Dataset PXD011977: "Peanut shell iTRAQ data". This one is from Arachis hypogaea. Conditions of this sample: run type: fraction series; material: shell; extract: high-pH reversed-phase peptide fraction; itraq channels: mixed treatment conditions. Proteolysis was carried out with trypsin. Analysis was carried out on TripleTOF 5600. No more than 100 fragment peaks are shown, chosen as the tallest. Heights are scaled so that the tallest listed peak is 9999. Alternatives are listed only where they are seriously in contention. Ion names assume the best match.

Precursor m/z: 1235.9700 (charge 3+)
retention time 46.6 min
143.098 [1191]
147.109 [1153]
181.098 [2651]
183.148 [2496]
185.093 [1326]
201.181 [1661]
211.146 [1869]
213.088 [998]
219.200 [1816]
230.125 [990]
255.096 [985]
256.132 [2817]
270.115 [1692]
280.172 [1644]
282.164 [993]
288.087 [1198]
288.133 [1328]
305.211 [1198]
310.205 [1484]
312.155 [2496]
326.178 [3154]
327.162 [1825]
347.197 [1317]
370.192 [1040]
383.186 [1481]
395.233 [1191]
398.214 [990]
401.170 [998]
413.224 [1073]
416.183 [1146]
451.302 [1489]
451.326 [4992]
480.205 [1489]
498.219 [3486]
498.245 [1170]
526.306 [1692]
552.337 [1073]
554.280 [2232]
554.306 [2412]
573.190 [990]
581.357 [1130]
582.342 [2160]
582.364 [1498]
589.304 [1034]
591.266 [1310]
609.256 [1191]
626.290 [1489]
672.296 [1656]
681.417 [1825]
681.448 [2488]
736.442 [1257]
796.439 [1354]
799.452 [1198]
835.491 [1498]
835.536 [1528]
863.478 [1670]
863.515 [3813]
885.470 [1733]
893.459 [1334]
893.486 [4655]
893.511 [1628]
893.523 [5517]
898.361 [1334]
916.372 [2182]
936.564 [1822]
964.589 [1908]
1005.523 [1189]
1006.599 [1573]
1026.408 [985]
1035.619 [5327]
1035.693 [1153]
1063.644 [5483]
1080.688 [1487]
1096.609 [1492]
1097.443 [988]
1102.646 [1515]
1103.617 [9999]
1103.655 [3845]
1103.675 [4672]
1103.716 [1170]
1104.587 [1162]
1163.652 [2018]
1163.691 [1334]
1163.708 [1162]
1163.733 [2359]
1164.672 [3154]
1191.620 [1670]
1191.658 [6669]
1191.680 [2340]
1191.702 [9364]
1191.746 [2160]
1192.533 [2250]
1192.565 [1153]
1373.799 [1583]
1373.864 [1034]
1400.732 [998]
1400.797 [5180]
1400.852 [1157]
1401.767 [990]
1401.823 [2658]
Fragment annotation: y1 at 451.326; y2 at 582.364; y3 at 681.417; y4 at 796.439; y5 at 893.511; y6 at 1006.599; y7 at 1103.655; y10 at 1400.797; b2 at 185.093; b3 at 256.132; b4 at 327.162; b6 at 554.306; b7 2+ at 326.178; b9 at 863.515; b11 at 1063.644; b12 at 1191.680; b14 at 1401.823; a12 at 1163.691; int(PDV) at 312.155; int(PTVP) at 395.233; int(LDGD) at 401.170; int(PLDGD) at 498.219; intact tag at 305.211
Peptide candidates:
  (ac)-AAAAARPLVTVQPLDGDMATDAQPTVPLPDVMK(itraq8) [very high, 99%]
Modified residues: acetylation on the N-terminus and an iTRAQ 8-plex tag on K33
Molecular formula: C155[13C]7H269N42[15N]O51S2
Theoretical neutral mass: 3704.9424 Da
Precursor error: -14.6 ppm
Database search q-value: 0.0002